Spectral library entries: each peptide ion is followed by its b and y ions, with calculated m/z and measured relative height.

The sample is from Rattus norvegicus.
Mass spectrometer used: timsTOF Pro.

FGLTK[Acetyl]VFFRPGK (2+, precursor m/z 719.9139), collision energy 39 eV
* 204.134   544 "y2"
* 301.187   536 "y3"
* 318.181   424 "b3"
* 419.229   600 "b4"
* 457.288   640 "y4"
* 589.334   472 "b5"
* 604.357   768 "y5"
* 688.403   472 "b6"
* 751.425   1000 "y6"
* 835.471   312 "b7"
* 850.493   992 "y7"
* 982.540   488 "b8"
* 1020.599   280 "y8"
* 1121.647   216 "y9"
* 1138.641   328 "b9"
* 1234.731   360 "y10"

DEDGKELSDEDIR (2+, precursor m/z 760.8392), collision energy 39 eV
* 288.203   447 "y2"
* 360.104   525 "b3"
* 417.125   440 "b4"
* 532.273   319 "y4"
* 545.220   340 "b5"
* 647.299   404 "y5"
* 674.263   709 "b6"
* 734.332   1000 "y6"
* 787.347   447 "b7"
* 847.416   277 "y7"
* 976.458   298 "y8"
* 989.406   312 "b9"
* 1104.553   546 "y9"
* 1233.475   291 "b11"

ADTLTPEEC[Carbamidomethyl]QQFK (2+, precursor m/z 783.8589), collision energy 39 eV
* 288.119   265 "b3"
* 294.181   79 "y2"
* 401.203   429 "b4"
* 422.240   108 "y3"
* 502.251   313 "b5"
* 550.298   135 "y4"
* 599.304   76 "b6"
* 710.329   116 "y5"
* 839.372   152 "y6"
* 857.389   60 "b8"
* 968.414   129 "y7"
* 1065.467   1000 "y8"
* 1145.478   36 "b10"
* 1166.515   279 "y9"
* 1279.599   73 "y10"
* 1495.673   91 "y12"

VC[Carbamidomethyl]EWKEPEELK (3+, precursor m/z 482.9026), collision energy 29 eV
* 389.149   763 "b3"
* 518.282   447 "y4"
* 594.301   719 "y9^2+"
* 615.335   667 "y5"
* 674.316   1000 "y10^2+"
* 703.323   535 "b5"
* 744.377   307 "y6"
* 872.472   404 "y7"
* 1058.552   509 "y8"
* 1187.504   105 "b9"

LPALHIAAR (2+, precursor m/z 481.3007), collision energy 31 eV
* 317.193   411 "y3"
* 430.277   667 "y4"
* 532.324   198 "b5"
* 567.336   710 "y5"
* 645.408   314 "b6"
* 680.420   271 "y6"
* 751.457   1000 "y7"
* 848.510   333 "y8"

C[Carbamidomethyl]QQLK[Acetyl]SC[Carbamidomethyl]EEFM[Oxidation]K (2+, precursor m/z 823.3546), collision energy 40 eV
* 289.096   130 "b2"
* 294.148   671 "y2"
* 417.155   1000 "b3"
* 441.217   584 "y3"
* 530.239   379 "b4"
* 570.259   267 "y4"
* 699.302   280 "y5"
* 700.345   994 "b5"
* 787.377   727 "b6"
* 859.332   342 "y6"
* 946.365   677 "y7"
* 947.407   137 "b7"
* 1076.450   143 "b8"
* 1116.470   373 "y8"
* 1205.493   255 "b9"
* 1229.554   317 "y9"
* 1357.613   217 "y10"

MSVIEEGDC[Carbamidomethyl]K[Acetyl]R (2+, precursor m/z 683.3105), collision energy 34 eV
* 219.080   376 "b2"
* 318.148   472 "b3"
* 345.224   316 "y2"
* 431.232   537 "b4"
* 505.255   298 "y3"
* 560.275   41 "b5"
* 620.282   188 "y4"
* 677.304   1000 "y5"
* 689.317   257 "b6"
* 746.339   138 "b7"
* 806.346   936 "y6"
* 861.366   55 "b8"
* 935.389   991 "y7"
* 1048.473   537 "y8"
* 1147.541   50 "y9"
* 1234.573   202 "y10"

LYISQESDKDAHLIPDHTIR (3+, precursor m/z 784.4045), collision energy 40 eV
* 277.155   292 "b2"
* 390.239   308 "b3"
* 426.240   508 "y7^2+"
* 526.310   432 "y4"
* 551.312   205 "y9^2+"
* 586.830   373 "y10^2+"
* 641.337   335 "y5"
* 694.328   422 "b12^2+"
* 708.391   368 "y12^2+"
* 738.389   1000 "y6"
* 750.870   411 "b13^2+"
* 807.412   611 "b14^2+"
* 809.421   611 "y14^2+"
* 851.473   362 "y7"
* 873.942   232 "y15^2+"
* 937.971   254 "y16^2+"
* 964.557   270 "y8"
* 981.487   400 "y17^2+"
* 981.981   341 "b17^2+"
* 1038.029   487 "y18^2+"
* 1119.561   238 "y19^2+"
* 1172.653   189 "y10"
* 1179.553   146 "b10"
* 1250.590   368 "b11"
* 1287.680   54 "y11"

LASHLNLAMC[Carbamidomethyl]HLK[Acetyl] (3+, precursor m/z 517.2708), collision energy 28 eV
* 302.207   530 "y2"
* 409.219   579 "b4"
* 439.266   774 "y3"
* 522.303   201 "b5"
* 599.297   708 "y4"
* 624.802   421 "b11^2+"
* 636.346   1000 "b6"
* 639.826   524 "y10^2+"
* 683.342   457 "y11^2+"
* 718.860   549 "y12^2+"
* 730.337   732 "y5"
* 749.430   354 "b7"
* 801.375   744 "y6"
* 820.468   469 "b8"
* 914.459   134 "y7"
* 1028.502   244 "y8"
* 1141.586   244 "y9"